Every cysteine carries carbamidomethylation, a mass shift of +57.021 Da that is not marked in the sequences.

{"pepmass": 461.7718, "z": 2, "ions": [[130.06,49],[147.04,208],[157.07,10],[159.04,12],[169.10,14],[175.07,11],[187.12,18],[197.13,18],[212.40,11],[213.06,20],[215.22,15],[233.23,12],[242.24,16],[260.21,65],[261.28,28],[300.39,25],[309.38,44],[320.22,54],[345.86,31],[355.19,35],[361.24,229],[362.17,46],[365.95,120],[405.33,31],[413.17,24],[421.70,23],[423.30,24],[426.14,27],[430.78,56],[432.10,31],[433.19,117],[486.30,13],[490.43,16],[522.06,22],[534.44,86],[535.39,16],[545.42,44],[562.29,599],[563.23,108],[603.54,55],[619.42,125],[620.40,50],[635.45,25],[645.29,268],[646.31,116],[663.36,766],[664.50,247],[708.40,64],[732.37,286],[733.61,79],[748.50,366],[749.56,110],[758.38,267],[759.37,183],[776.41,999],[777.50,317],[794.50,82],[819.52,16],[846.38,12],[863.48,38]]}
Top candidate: RYLETIK
Chance of being right: 0.98
Modified residues: none
Molecular formula: C42H71N11O12
Monoisotopic mass: 921.5284 Da
Mass error: +0.7 ppm
Intensity explained: 64%
Bond coverage: 5 of 6
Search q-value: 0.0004
Order not fixed by the main ion series: R1-Y2
Peak identities: y1 (147.04), y2 (260.21), y3 (361.24), b2 (320.22), b3 (433.19), b4 (562.29), b5 (663.36), b6 (776.41), y1-NH3 (130.06), b5-H2O (645.29), b6-H2O (758.38), a3 (405.33), y3 isotope (362.17), b4 isotope (563.23), b5 isotope (664.50), b6 isotope (777.50)

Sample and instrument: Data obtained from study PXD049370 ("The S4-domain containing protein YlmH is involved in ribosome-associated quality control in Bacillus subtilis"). Material from Bacillus subtilis subsp. subtilis str. 168 was analysed. Sample details: strain: 168; material: cells; medium: LB; extract: anti-FLAG affinity pull-down, in-gel tryptic digest. enzyme=trypsin. Data acquired on Q Exactive Plus. The fragment scans are low resolution (about ±0.5 m/z).